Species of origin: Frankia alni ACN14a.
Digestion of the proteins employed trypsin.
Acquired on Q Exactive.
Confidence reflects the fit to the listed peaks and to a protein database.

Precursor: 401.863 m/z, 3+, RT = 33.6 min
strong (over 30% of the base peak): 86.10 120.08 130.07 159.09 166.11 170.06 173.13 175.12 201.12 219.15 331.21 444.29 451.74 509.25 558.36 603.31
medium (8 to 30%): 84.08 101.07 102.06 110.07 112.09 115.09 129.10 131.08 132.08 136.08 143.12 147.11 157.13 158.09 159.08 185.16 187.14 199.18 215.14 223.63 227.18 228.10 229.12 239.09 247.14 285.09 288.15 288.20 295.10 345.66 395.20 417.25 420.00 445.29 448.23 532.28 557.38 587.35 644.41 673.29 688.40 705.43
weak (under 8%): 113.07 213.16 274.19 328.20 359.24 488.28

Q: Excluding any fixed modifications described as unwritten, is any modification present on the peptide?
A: No, nothing to report.

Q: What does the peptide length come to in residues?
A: Peptide length = 9 residues.

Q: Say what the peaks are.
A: 175.12 = y1 +R | 166.11 = y2(2+) +R | 223.63 = y3(2+) +D | 288.15 = y4(2+) +E | 345.66 = y5(2+) +D | 395.20 = y6(2+) +V | 451.74 = y7(2+) +L | 509.25 = y8(2+) +D | 158.09 = y1-NH3 | 673.29 = y5-NH3 | 86.10 = imm(L/I) | 102.06 = imm(E) | 112.09 = imm(R-NH3) | 159.09 = imm(W)

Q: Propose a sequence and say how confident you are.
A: WDLVDEDRR [very high, 99%]

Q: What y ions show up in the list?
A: y1, y2, y3, y4, y5, y6, y7 and y8.

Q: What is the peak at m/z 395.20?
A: m/z 395.20 is due to y6(2+), that is, the last 6 residues (VDEDRR), charge 2+.